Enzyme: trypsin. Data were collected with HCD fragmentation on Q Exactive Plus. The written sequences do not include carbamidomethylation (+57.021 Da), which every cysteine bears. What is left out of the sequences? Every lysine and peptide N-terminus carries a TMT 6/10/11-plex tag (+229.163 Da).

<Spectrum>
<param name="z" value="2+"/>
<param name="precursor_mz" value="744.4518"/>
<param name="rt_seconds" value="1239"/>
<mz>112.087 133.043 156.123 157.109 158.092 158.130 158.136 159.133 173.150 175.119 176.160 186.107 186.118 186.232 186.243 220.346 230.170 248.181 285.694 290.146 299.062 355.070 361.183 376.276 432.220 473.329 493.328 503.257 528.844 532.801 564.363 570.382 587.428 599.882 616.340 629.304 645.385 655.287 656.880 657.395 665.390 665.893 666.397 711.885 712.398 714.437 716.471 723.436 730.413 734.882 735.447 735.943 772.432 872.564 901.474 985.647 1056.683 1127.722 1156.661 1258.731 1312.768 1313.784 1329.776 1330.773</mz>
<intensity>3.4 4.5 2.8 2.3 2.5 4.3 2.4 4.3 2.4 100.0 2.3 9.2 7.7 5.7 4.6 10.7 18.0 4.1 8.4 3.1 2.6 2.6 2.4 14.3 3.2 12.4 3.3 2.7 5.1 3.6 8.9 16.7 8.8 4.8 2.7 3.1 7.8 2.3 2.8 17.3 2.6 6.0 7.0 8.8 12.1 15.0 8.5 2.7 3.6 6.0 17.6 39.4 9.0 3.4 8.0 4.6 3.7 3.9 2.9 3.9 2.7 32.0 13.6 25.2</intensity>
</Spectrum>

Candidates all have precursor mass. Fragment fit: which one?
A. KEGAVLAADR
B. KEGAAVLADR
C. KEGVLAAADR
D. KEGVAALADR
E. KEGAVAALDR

Answer: C, KEGVLAAADR.

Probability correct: 0.99
Fragment annotation:
  175.119 y(1)
  735.943 precursor-NH3++
  1313.784 b(9)
  230.170 cleaved tag
  735.447 precursor-H2O++
  657.395 b(9)++
  772.432 y(8)
  564.363 b(7)++
  587.428 b(1)
  716.471 b(2)
  901.474 y(9)
  528.844 b(6)++
  599.882 b(8)++
  985.647 b(5)
  1127.722 b(7)
  1056.683 b(6)
  112.087 Imm-R-NH3
  872.564 b(4)
  493.328 b(5)++
  432.220 y(4)
  290.146 y(2)
  616.340 y(6)
  503.257 y(5)
  158.092 y(1)-NH3
  361.183 y(3)
  157.109 y(1)-H2O